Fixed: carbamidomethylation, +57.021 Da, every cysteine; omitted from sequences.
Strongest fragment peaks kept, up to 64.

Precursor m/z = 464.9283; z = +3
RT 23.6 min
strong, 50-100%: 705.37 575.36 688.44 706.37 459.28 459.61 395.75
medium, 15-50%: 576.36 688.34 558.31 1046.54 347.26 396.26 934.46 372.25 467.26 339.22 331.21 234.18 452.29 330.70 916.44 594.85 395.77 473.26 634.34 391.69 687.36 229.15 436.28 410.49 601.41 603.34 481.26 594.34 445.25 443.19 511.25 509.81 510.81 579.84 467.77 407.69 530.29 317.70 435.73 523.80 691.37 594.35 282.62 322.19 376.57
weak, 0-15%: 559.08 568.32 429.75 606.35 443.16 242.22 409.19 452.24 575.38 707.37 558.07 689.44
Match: KDKDFAIDIIKS
Reliability: 99%
Runners-up: none found
Elemental formula: C63H105N15O20; Error: -2.1 ppm; Explained intensity: 36%; Backbone bonds with an ion: 7 of 11; Source protein: Inorganic pyrophosphatase (PPA1, Q15181); Location: 211-222; Protein's organism: Homo sapiens; Neutral mass: 1391.763 Da; Order not fixed by the main ion series: K1-K3, D4-F5, K11-S12
Assignments:
ion	m/z
y2	234.18
b5++	317.70
y3	347.26
b3	372.25
b8++	467.26
y9++	511.25
b9++	523.80
y5-NH3	558.31
y5	575.36
a5	606.35
b5	634.34
b6-H2O	687.36
y6	688.44
y6 isotope	689.44
b6	705.37
b9	1046.54

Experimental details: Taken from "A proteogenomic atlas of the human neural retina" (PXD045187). The sample derives from Homo sapiens. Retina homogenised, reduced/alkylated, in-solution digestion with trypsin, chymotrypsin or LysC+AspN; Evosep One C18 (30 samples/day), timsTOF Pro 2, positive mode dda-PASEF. Conditions of this sample: material: neural retina; clinical group: healthy (no visual impairment). The proteins underwent chymotrypsin digestion. The mass spectrometer used for acquisition was timsTOF Pro 2. The fragment scans are low resolution (about ±0.5 m/z).